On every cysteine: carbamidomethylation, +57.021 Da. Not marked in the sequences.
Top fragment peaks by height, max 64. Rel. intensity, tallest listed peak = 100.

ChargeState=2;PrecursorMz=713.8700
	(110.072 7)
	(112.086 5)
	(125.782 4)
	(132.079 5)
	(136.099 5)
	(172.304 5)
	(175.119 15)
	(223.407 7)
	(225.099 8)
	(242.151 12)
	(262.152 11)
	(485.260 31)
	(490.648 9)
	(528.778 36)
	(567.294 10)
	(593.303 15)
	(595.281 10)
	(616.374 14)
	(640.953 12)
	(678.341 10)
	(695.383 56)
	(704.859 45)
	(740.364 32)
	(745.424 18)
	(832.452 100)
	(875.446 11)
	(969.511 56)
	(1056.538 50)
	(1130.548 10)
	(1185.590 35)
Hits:
  AGIESHSELQISR (prob. 0.99)
Modified residues: none | Molecular formula: C59H99N19O22 | Share of listed intensity explained: 76% | Protein match: Nuclear mitotic apparatus protein 1 (NUMA1, Q14980) | Organism: Homo sapiens
Peak annotations:
  110.072 imm(H)
  112.086 imm(R-NH3)
  175.119 y1
  225.099 int SH
  242.151 b3
  262.152 y2
  485.260 y8^2
  528.778 y9^2
  567.294 a6
  593.303 y10^2
  595.281 b6
  616.374 y5
  678.341 y12^2
  704.859 prec-H2O^2
  745.424 y6
  832.452 y7
  969.511 y8
  1056.538 y9
  1185.590 y10

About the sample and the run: Source species: Homo sapiens. The fragmentation method was HCD.